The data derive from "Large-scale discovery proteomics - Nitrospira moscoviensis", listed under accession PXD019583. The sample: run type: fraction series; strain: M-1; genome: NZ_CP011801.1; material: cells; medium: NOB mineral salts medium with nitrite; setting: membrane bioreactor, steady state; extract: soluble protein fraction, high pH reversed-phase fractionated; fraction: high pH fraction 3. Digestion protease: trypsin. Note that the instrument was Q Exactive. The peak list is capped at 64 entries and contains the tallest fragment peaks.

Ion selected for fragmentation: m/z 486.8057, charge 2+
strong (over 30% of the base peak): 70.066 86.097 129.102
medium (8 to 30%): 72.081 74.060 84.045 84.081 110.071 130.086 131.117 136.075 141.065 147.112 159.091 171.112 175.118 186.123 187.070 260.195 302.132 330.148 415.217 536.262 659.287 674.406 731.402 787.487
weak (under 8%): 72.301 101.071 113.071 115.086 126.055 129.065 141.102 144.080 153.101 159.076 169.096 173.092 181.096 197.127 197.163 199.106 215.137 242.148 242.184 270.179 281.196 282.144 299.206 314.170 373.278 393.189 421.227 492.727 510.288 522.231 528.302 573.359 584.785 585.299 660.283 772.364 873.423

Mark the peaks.
y1-H2O: 129.102
imm L/I: 86.097
b2: 186.123
imm K-NH3: 84.081
imm T: 74.060
y1: 147.112
int. LTAE: 415.217
y6: 674.406
y1-NH3: 130.086
y7: 787.487
y2: 260.195
int. TAE: 302.132
imm E-H2O: 84.045
b3-H2O: 281.196
b2-NH3: 169.096
b3: 299.206
y3: 373.278
y5: 573.359
int. AEI: 314.170
y2-H2O: 242.184

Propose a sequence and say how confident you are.
GKLTAEILK
Confidence: secure, 99%
Probably co-isolated: ADTPPTTLHESMR [z=3] - y1 175.118, b2 187.070, y3 393.189, y4 522.231, y5 659.287, y7 873.423